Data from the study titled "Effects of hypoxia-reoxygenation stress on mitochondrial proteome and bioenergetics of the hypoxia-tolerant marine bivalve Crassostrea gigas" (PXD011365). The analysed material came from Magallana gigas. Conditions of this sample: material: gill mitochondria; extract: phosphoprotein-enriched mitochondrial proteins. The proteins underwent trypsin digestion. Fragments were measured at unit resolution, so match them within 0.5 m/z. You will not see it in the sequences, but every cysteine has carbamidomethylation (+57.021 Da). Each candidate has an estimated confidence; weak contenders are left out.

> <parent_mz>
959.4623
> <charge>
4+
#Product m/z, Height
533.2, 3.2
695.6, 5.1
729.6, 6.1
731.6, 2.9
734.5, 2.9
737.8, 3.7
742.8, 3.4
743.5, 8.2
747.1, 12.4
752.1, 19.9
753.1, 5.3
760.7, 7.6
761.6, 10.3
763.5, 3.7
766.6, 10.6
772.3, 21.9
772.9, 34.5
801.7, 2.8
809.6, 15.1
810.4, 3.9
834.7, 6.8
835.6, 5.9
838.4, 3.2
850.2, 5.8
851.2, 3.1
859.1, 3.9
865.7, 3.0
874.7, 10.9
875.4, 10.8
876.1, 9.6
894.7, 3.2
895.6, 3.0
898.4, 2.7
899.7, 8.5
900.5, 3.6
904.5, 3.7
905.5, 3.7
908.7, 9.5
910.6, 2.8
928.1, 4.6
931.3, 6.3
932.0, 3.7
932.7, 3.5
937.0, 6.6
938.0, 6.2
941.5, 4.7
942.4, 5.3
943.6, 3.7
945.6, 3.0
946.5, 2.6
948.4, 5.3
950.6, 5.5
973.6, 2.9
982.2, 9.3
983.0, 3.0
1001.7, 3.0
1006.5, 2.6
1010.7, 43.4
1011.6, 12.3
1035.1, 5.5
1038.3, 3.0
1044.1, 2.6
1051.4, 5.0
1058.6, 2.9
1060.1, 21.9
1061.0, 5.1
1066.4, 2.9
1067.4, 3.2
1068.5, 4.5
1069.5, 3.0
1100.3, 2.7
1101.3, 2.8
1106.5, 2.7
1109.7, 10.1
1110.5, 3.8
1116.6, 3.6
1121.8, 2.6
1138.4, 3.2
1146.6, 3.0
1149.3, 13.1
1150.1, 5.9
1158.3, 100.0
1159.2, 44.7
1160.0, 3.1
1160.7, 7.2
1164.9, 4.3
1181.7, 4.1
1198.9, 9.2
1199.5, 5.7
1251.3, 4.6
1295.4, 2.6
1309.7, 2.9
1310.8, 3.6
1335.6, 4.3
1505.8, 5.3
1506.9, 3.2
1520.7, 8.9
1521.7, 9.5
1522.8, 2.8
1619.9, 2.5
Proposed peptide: LQDYGFHSPTTSWPVVGTLMVEPTESEDKAELDR - 0.99
Modified residues: none | Formula: C169H256N42O58S | Monoisotopic mass: 3833.8094 Da | Intensity explained: 36% | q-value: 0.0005 | Residues the ladder does not order: L1-Q2, D3-S8, P9-T10, T11-S12, P14-V15, T18-L19, M20-R34
Marked peaks: 809.6: b14^2+ or y14^2+ | 875.4: y15^2+ | 908.7: b16^2+ | 948.4: b8 | 982.2: y17^2+ | 1010.7: y18^2+ | 1060.1: y19^2+ | 1109.7: y20^2+ or b20^2+ | 1146.6: b10 | 1149.3: y21-H2O^2+ | 1158.3: y21^2+ | 1198.9: y32^3+ | 1251.3: y22^2+ | 1520.7: b13 | 1521.7: b13 isotope